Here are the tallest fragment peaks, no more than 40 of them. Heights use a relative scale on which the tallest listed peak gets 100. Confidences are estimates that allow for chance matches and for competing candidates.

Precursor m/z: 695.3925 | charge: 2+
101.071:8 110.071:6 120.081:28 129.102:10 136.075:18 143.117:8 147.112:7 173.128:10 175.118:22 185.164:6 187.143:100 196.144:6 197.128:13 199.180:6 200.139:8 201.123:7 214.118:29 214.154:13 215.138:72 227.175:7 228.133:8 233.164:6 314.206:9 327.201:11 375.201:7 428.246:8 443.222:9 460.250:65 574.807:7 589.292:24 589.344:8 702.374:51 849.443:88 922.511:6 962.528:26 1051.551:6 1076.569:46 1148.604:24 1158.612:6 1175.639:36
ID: TIVNLFLEPSTR, almost certain, 99%
PTMs: none
Formula: C63H104N16O19
Theoretical neutral mass: 1388.7664 Da
Share of listed intensity explained: 80%
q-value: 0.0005
Measured neutral mass: 1388.770 Da
Order not fixed by the main ion series: T1-I2, P9-T11
Explained peaks: 187.143 [a2], 849.443 [y7], 215.138 [b2], 460.250 [y4], 702.374 [y6], 1076.569 [y9], 1175.639 [y10], 214.118 [VN internal], 120.081 [F immonium], 962.528 [y8], 589.292 [y5], 175.118 [y1], 197.128 [b2-H2O], 327.201 [IVN internal], 443.222 [y4-NH3], 314.206 [b3], 428.246 [b4], 200.139 [NL-CO internal], 228.133 [NL internal], 375.201 [NLF internal], 1158.612 [y10-NH3]

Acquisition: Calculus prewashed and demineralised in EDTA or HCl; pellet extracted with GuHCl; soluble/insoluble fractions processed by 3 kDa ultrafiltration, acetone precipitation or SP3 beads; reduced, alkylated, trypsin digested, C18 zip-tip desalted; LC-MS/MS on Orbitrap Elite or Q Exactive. The sample: organism: Homo sapiens; material: ancient dental calculus; protein fraction: insoluble (GuHCl). For digestion, trypsin was used.